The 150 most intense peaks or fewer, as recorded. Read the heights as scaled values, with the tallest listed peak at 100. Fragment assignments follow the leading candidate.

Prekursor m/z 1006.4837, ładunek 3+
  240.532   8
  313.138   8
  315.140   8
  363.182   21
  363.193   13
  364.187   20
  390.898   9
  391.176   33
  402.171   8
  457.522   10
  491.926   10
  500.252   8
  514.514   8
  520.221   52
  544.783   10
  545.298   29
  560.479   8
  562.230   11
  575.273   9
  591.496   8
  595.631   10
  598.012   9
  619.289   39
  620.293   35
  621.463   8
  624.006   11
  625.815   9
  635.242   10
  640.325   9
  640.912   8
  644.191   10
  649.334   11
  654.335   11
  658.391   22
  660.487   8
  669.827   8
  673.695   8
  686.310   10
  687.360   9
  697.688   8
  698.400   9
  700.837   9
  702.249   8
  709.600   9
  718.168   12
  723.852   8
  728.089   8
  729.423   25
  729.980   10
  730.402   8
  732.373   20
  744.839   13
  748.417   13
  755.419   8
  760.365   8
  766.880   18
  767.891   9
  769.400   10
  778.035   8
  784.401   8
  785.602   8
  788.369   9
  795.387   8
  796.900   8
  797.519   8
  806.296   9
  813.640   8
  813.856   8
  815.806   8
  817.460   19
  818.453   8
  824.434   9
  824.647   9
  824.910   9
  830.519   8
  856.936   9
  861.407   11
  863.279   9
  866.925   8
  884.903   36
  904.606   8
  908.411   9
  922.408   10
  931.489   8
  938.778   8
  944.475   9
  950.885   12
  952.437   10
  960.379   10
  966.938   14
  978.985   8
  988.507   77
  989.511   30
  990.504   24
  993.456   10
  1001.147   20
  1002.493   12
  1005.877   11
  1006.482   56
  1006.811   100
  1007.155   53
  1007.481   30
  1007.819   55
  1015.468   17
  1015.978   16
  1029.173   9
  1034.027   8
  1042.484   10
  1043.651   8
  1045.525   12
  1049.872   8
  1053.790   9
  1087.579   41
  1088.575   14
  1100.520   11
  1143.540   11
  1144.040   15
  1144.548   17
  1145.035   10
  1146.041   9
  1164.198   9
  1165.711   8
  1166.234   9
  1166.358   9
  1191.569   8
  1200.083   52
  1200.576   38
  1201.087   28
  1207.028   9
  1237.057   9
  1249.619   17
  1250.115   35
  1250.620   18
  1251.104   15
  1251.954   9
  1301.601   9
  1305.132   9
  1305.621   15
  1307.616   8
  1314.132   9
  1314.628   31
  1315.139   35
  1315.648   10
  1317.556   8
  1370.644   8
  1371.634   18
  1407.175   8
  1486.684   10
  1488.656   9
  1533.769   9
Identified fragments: 545.298 = y4, 658.391 = y5 +L, 729.423 = y6 +A, 931.489 = y8 +DS, 988.507 = y9 +G, 1087.579 = y10 +V, 625.815 = y11²⁺ +Y, 654.335 = y12²⁺ +G, 766.880 = y15²⁺ +PAG, 1143.540 = y22²⁺, 1200.083 = y23²⁺ +I, 1249.619 = y24²⁺ +V, 1314.132 = y25²⁺ +E, 1407.175 = y26²⁺ +W, 391.176 = b2 +(+57.02)-FW, 520.221 = b3 +E, 619.289 = b4 +V, 732.373 = b5 +I, 1370.644 = b11, 1015.468 = b18²⁺, 1237.057 = b23²⁺, 1305.132 = y25-H2O²⁺, 363.182 = a2, 1006.482 = precursor³⁺, 989.511 = y9 iso1, 1006.811 = precursor³⁺ iso1, 1015.978 = b18²⁺ iso1, 1088.575 = y10 iso1, 1144.040 = y22²⁺ iso1, 1144.548 = y22²⁺ iso2, 1200.576 = y23²⁺ iso1, 1201.087 = y23²⁺ iso2, 1250.115 = y24²⁺ iso1, 1250.620 = y24²⁺ iso2
Peptide matches:
1) (+57.02)-FWEVISDEHGIDPAGGYVGDSALQLER (very likely)
Monoisotopic mass: 3016.4203 Da; Precursor error: +3.0 ppm; Intensity explained: 41%; Organism: Homo sapiens; Measured neutral mass: 3016.429 Da; Order not fixed by the main ion series: S6-I11, P13-G15, D20-S21, Q24-R27

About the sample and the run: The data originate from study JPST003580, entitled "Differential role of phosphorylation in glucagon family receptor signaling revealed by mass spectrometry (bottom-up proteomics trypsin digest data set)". Source species: Homo sapiens. The sample: strain: FreeStyle 293-F; material: cells; treatment: vehicle (DMSO); time: 10 min. Digestion protease: trypsin.